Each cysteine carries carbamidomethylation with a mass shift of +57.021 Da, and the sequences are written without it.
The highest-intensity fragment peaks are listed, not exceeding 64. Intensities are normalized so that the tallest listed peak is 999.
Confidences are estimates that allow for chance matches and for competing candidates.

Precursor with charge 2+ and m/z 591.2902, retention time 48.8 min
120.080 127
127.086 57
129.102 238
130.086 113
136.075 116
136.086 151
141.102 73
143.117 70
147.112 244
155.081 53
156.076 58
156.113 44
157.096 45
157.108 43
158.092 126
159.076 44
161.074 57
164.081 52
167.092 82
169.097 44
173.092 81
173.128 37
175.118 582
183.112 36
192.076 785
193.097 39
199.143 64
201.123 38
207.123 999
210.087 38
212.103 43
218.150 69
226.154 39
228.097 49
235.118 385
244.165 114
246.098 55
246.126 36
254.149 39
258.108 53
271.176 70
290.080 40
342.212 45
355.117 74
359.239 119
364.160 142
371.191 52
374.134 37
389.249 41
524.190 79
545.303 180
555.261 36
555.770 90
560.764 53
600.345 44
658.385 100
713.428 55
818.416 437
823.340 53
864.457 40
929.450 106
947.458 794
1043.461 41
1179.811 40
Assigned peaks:
  207.12 a2+
  947.46 y8+
  175.12 y1+
  818.42 y7+
  235.12 b2+
  545.30 y5+
  364.16 b3+
  158.09 y1-NH3+
  359.24 y3+
  929.45 y8-H2O+
  658.39 y6+
  524.19 b4+
  271.18 y2-NH3+
  258.11 internal-GEA
  823.34 b7+
  371.19 internal-LGEA
  342.21 y3-NH3+
  157.11 y1-H2O+
  290.08 internal-EC
Possible sequences:
- (+26.02)-AHECLGEALR (confidence 70%)

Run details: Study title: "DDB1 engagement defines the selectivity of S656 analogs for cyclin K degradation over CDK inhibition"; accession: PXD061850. Biological source: Homo sapiens. Sample conditions: strain: OCI-AML5; material: cells. Proteins were digested with trypsin. Precursors were fragmented using HCD; instrument: Q Exactive HF.